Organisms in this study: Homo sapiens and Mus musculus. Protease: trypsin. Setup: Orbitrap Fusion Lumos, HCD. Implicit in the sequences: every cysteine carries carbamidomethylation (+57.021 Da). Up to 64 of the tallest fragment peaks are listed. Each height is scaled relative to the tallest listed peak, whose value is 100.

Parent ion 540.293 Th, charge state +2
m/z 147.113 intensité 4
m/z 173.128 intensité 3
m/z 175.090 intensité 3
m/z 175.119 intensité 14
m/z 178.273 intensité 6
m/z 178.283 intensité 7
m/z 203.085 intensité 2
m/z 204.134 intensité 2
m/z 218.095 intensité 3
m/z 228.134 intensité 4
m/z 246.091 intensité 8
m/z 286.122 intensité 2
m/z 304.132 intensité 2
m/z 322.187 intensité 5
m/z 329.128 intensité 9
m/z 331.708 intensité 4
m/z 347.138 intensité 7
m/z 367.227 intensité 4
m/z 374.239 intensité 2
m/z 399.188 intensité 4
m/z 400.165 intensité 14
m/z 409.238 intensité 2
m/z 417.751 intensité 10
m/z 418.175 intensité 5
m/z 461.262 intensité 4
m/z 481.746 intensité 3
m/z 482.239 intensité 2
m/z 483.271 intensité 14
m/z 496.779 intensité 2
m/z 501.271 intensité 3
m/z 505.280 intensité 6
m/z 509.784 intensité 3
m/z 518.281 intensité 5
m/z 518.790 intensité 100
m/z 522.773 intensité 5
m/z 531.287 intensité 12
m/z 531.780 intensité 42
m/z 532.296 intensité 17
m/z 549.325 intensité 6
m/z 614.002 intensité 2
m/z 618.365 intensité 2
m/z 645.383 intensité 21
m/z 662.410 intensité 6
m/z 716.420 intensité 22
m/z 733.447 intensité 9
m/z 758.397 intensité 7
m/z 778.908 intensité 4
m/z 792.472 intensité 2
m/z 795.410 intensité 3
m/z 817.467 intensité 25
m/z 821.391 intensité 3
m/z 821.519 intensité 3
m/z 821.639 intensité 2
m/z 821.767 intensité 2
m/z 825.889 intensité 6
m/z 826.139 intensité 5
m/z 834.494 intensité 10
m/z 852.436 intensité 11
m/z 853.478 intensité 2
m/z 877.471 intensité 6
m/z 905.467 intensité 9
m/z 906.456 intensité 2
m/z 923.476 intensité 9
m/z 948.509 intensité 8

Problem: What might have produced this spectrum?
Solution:
* [Carbamyl]-AMTALARFR - 90%

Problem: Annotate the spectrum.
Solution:
175.119: y1
218.095: a2
246.091: b2
286.122: int. MTA-H2O
304.132: int. MTA
322.187: y2
329.128: b3-H2O
331.708: y5++
347.138: b3
367.227: y6++
400.165: b4-H2O
409.238: y7-NH3++
417.751: y7++
418.175: b4
461.262: y3-NH3
483.271: y8++
531.287: precursor-H2O++
531.780: precursor-NH3++
532.296: y4-NH3
549.325: y4
645.383: y5-NH3
662.410: y5
716.420: y6-NH3
733.447: y6
758.397: b7
817.467: y7-NH3
834.494: y7
877.471: a8
905.467: b8
948.509: y8-NH3